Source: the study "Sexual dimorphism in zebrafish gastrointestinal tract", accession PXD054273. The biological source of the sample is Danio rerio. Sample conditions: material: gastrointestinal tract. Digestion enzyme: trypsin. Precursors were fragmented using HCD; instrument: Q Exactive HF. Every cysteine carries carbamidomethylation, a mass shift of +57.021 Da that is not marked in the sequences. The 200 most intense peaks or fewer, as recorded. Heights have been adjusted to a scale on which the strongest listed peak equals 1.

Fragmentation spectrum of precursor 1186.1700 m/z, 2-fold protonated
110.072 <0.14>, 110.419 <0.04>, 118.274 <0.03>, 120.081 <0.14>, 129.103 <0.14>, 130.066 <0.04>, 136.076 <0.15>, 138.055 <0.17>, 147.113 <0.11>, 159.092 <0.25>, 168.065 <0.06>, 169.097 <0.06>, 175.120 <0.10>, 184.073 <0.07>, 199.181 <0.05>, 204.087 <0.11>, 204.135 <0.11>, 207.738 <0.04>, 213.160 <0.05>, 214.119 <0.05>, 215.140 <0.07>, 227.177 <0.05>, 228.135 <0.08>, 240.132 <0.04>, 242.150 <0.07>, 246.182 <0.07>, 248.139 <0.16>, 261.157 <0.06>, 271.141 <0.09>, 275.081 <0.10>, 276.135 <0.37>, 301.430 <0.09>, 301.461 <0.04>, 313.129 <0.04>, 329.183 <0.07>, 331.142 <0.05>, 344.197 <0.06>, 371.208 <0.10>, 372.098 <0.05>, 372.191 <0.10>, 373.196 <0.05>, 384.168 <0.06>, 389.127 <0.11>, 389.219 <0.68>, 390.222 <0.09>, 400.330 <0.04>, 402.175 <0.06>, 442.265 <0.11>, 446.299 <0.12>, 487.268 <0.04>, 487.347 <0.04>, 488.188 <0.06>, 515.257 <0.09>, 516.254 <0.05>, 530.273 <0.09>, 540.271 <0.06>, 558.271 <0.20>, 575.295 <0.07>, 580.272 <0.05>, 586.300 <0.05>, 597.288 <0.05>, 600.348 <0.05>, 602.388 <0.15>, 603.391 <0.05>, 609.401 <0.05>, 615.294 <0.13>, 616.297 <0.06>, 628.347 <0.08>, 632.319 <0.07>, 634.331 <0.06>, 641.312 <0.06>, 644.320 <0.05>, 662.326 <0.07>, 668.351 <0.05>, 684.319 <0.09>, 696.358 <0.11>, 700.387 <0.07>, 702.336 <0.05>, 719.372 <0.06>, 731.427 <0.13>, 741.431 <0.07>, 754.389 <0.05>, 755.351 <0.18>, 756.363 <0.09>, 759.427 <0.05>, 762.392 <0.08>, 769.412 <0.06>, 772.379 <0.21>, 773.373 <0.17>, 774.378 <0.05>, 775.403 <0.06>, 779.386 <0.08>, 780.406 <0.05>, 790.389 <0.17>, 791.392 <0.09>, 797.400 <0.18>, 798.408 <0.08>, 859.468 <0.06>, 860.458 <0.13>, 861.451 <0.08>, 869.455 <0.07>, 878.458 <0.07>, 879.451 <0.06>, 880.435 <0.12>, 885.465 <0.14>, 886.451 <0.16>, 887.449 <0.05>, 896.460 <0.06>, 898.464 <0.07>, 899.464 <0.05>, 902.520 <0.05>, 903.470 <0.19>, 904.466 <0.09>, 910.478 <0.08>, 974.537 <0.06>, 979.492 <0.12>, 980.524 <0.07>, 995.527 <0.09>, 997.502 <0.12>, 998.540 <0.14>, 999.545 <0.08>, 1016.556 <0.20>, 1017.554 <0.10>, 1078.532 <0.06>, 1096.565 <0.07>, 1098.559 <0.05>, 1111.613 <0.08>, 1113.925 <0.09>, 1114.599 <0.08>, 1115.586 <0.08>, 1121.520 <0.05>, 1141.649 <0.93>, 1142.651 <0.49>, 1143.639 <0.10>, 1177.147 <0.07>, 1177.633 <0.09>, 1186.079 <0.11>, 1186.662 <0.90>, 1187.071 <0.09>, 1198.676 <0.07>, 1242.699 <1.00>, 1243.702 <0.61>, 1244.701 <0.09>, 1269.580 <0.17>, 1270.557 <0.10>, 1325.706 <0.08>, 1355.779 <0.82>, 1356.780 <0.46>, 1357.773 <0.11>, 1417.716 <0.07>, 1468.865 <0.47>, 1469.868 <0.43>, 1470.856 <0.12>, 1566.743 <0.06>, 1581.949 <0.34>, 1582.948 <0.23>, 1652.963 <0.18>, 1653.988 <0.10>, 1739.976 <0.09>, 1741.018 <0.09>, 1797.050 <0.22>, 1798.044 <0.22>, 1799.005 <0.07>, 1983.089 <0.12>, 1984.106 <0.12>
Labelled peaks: 147.11 (y1 +K) | 246.18 (y2 +V) | 446.30 (y4 +TV) | 602.39 (y6 +GV) | 731.43 (y7 +E) | 1141.65 (y11) | 1242.70 (y12 +T) | 1355.78 (y13 +I) | 1468.87 (y14 +L) | 1581.95 (y15 +L) | 1797.05 (y18 +GSA) | 276.14 (b2 +QF) | 389.22 (b3 +L) | 575.30 (b4 +W) | 632.32 (b5 +G) | 790.39 (b7 +SA) | 903.47 (b8 +L) | 1016.56 (b9 +L) | 129.10 (y1-H2O) | 371.21 (b3-H2O) | 372.19 (b3-NH3) | 558.27 (b4-NH3) | 615.29 (b5-NH3) | 772.38 (b7-H2O) | 885.47 (b8-H2O) | 886.45 (b8-NH3) | 998.54 (b9-H2O) | 248.14 (a2) | 762.39 (a7) | 169.10 (internal PA) | 199.18 (internal LL-CO) | 215.14 (internal IT) | 227.18 (internal LL) | 313.13 (internal WGS-H2O) | 329.18 (internal GSAL) | 331.14 (internal WGS) | 402.18 (internal WGSA) | 540.27 (internal PALEE) | 597.29 (internal PALEEG) | 120.08 (imm(F)) | 159.09 (imm(W)) | 373.20 (b3-NH3 13C) | 390.22 (b3 13C) | 603.39 (y6 13C) | 616.30 (b5-NH3 13C) | 791.39 (b7 13C) | 887.45 (b8-NH3 13C) | 904.47 (b8 13C) | 999.55 (b9-H2O 13C) | 1017.55 (b9 13C) | 1142.65 (y11 13C) | 1243.70 (y12 13C) | 1244.70 (y12 13C2) | 1356.78 (y13 13C) | 1357.77 (y13 13C2) | 1469.87 (y14 13C) | 1582.95 (y15 13C) | 1798.04 (y18 13C)
First choice: QFLWGSALLITPALEEGVTVVK, secure
Modified residues: none | Theoretical neutral mass: 2370.3199 Da | Error: +2.3 ppm | Bond coverage: 14 of 21 | Observed mass: 2370.325 Da | Stretches of unproven order: Q1-F2, S6-A7, P12-E15, G17-V18, T19-V20